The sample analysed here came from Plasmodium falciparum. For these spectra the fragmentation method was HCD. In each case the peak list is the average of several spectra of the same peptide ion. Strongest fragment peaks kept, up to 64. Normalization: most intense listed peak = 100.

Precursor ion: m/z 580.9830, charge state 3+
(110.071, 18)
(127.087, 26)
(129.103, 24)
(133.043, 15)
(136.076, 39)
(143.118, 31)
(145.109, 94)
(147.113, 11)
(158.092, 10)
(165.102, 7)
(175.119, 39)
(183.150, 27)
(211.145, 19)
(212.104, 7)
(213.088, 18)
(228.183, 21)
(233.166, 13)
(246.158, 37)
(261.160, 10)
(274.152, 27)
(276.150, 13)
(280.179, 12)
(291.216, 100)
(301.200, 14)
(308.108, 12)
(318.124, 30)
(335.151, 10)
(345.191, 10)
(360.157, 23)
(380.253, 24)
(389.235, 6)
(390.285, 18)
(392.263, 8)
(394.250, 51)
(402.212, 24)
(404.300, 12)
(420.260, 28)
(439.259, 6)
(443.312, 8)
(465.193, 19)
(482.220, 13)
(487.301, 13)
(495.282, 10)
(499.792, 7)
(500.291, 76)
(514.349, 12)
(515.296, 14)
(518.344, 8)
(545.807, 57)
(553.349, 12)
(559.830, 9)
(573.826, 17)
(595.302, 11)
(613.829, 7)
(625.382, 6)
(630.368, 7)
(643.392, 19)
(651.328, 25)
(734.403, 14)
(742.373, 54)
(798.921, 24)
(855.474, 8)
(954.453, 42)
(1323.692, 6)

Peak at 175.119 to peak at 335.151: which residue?
The gap comes to 160.032. The residue that fits is cysteine (C) with carbamidomethylation, residue mass 160.031.

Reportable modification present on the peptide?
Yes, it bears an iTRAQ 4-plex tag on the N-terminus, an iTRAQ 4-plex tag on K5 and carbamidomethylation on C11.

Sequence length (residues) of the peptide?
The peptide has 12 residues.

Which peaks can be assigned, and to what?
y1 (175.119), y2 (335.151), y3 (482.220), y4 (595.302), y5 (742.373), y7 (954.453), y8 2+ (613.829), y11 2+ (734.403), b1 (274.152), b2 (345.191), b3 (402.212), b4 (515.296), b5 2+ (394.250), b7 2+ (500.291), b8 2+ (573.826), b9 2+ (630.368), y1-NH3 (158.092), y2-NH3 (318.124), y3-NH3 (465.193), a1 (246.158), a4 (487.301), internal PDF (360.157), internal GLK(itraq4) (443.312), internal AGLK(itraq4) (514.349), imm. C(cam) (133.043), cleaved tag (145.109)

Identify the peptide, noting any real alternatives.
{"(itraq4)-EAGLK(itraq4)PDFIFC(cam)R": "99%"}

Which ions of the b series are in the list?
b1, b2, b3, b4, b5, b7, b8 and b9.

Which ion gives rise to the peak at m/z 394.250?
m/z 394.250: b5 2+, the first 5 residues (EAGLK), charge 2+.

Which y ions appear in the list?
y1, y2, y3, y4, y5, y7, y8 and y11.